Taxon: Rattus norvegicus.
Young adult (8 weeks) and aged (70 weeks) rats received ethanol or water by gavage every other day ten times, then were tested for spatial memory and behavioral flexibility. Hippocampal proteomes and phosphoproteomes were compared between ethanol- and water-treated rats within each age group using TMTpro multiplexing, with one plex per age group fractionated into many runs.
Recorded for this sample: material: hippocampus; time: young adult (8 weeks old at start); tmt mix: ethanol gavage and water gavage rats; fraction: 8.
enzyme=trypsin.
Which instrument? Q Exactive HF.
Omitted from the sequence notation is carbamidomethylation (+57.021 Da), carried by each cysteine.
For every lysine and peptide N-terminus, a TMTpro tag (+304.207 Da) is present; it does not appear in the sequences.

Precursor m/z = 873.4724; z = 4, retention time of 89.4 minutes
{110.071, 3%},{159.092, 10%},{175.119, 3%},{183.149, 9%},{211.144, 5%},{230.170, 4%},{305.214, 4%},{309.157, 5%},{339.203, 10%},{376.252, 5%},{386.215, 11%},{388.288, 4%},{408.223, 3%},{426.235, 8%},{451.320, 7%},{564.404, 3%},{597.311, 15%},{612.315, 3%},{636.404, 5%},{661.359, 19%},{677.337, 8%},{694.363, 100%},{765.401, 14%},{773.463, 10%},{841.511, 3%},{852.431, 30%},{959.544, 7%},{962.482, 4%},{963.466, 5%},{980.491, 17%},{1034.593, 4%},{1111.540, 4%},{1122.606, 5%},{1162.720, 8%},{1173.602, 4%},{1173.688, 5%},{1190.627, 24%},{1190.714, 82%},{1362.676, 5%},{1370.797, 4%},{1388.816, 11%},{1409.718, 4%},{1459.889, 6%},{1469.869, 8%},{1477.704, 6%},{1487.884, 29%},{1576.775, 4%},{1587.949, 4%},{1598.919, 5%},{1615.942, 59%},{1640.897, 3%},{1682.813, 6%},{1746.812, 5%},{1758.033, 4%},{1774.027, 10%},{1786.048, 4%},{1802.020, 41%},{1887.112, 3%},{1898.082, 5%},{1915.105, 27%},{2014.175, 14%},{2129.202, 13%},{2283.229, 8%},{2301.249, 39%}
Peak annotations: y1 +R = 175.12, y3 +PN = 386.22, y5 +PN = 597.31, y6 +P = 694.36, y7 +A = 765.40, y8 +S = 852.43, y9 +Q = 980.49, y11 +PL = 1190.63, y13 +GD = 1362.68, y14 +N[Deamidated] = 1477.70, y15 +V = 1576.78, b1 +A = 376.25, b4 +NGN = 661.36, b6 +PK = 1190.71, b8 +PT = 1388.82, b9 +V = 1487.88, b10 +Q = 1615.94, b11 +W = 1802.02, b12 +L = 1915.11, b13 +V = 2014.18, b14 +N[Deamidated] = 2129.20, b16 +GD = 2301.25, y6-NH3 = 677.34, y9-H2O = 962.48, y9-NH3 = 963.47, y11-NH3 = 1173.60, b6-NH3 = 1173.69, b8-H2O = 1370.80, b9-H2O = 1469.87, b10-NH3 = 1598.92, b12-NH3 = 1898.08, b16-H2O = 2283.23, a6 = 1162.72, a9 = 1459.89, a10 = 1587.95, a11 = 1774.03, a12 = 1887.11, internal PL-CO = 183.15, internal PL = 211.14, internal PPN = 309.16, internal PLQ = 339.20, internal PTVQ = 426.24, internal PTVQW = 612.32, imm(W) = 159.09, tag ion = 305.21
Sequences that fit: {"ANGNPKPTVQWLVN[Deamidated]GDPLQSAPPNPNR": "near certain"}
Mods: deamidation on N14
Bonds covered: 18 of 26
Measured neutral mass: 3489.860 Da